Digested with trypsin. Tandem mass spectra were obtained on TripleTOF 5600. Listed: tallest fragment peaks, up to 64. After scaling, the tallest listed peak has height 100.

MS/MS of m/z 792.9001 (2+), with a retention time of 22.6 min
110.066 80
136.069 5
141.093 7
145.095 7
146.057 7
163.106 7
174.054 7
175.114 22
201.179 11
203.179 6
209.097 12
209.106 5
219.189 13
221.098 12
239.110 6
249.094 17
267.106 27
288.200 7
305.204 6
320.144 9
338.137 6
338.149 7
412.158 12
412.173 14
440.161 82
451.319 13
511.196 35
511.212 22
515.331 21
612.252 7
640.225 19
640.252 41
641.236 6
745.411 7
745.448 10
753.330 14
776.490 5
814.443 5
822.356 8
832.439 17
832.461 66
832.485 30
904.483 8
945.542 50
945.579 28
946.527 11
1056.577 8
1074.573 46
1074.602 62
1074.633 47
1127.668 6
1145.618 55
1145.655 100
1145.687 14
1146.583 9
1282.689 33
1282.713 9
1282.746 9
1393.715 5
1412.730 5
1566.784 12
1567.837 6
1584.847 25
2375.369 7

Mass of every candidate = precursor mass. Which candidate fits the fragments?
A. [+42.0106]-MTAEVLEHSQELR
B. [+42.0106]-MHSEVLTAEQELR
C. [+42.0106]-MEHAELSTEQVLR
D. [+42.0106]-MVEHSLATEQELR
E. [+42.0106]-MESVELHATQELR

Result: C, [+42.0106]-MEHAELSTEQVLR. For the b and y ions, the match counts are 1 for A, 1 for B, 12 for C, 1 for D and 2 for E.

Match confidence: confident, 99%
Fragment ions:
y2	288.200
y4	515.331
y6	745.411
y7	832.461
y8	945.542
y9	1074.573
y10	1145.618
y11	1282.689
b3	440.161
b4	511.196
b5	640.252
b6	753.330
y7-H2O	814.443
y9-H2O	1056.577
y12-H2O	1393.715
b7-H2O	822.356
a3	412.158
int(EHA)	338.149